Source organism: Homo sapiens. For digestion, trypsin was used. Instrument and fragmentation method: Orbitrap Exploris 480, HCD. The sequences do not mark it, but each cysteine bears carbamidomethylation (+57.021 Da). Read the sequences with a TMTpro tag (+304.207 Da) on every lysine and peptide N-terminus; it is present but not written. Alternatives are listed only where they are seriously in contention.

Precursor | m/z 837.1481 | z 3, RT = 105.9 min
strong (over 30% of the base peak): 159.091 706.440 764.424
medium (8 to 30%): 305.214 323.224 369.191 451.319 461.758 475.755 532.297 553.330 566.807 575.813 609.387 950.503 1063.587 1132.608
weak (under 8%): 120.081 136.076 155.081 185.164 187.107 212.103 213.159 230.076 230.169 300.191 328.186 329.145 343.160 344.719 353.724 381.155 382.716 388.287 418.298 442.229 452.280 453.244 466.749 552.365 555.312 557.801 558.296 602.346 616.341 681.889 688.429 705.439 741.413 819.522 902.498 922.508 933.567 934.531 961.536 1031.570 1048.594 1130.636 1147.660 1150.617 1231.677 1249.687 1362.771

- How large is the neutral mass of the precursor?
  2508.422 Da, where the mass equals 3 times (m/z − 1.00728).

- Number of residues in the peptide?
  The peptide has 17 residues.

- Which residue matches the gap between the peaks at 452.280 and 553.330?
  The gap equals 101.050 and corresponds to threonine (T), which has a residue mass of 101.048.

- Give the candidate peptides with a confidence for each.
  * FTPNWLSVLVDNLPGTK - secure, 99%

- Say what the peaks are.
  imm. F: 120.081
internal-PG: 155.081
imm. W: 159.091
internal-VL-CO: 185.164
internal-SV: 187.107
internal-PN: 212.103
internal-VL: 213.159
internal-DN: 230.076
internal-LSV: 300.191
intact tag: 305.214
internal-LVD: 328.186
internal-VDN: 329.145
internal-DNL: 343.160
y4-H2O++: 344.719
y4++: 353.724
internal-LVDN: 442.229
y1: 451.319
b1: 452.280
y2: 552.365
b2: 553.330
y3: 609.387
y4-H2O: 688.429
y4: 706.440
b4: 764.424
y5: 819.522
a5: 922.508
y6: 933.567
b5: 950.503
y7-NH3: 1031.570
y7: 1048.594
b6: 1063.587
y8-NH3: 1130.636
b7-H2O: 1132.608
y8: 1147.660
b7: 1150.617
b8-H2O: 1231.677
b8: 1249.687
b9: 1362.771

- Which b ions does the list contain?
  b1, b2, b4, b5, b6, b7, b8 and b9.

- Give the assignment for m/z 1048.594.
  m/z 1048.594, ion y7, the last 7 residues (DNLPGTK), charge 1+.